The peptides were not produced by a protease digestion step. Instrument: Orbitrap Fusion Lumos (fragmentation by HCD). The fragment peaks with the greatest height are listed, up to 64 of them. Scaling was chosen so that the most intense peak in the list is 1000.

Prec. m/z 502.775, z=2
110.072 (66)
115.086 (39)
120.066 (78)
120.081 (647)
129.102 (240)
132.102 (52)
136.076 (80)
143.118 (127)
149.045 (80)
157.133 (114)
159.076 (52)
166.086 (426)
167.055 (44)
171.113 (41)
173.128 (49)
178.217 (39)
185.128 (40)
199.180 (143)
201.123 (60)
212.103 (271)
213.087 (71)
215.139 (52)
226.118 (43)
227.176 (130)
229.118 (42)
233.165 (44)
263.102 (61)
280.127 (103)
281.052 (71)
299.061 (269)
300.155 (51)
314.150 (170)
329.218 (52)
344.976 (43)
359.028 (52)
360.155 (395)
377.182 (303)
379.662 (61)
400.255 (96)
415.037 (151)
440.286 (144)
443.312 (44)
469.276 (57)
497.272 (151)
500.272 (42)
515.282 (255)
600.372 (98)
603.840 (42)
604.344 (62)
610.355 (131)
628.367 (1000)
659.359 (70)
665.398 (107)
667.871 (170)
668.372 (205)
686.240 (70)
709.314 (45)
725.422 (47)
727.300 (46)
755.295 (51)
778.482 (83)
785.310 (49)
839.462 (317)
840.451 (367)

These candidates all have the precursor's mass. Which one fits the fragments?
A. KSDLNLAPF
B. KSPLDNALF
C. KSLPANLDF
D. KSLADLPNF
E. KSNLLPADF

Option D: KSLADLPNF. b and y ions that find a matching peak: 2 for A, 2 for B, 3 for C, 9 for D and 2 for E.

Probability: 99%
Peak assignments:
166.086	y1
280.127	y2
377.182	y3
329.218	b3
400.255	b4
515.282	b5
628.367	b6
725.422	b7
839.462	b8
263.102	y2-NH3
360.155	y3-NH3
497.272	b5-H2O
610.355	b6-H2O
600.372	a6
157.133	int. LA-CO
173.128	int. SL-CO
185.128	int. LA
201.123	int. SL
212.103	int. PN
229.118	int. DL
300.155	int. LAD
120.081	imm(F)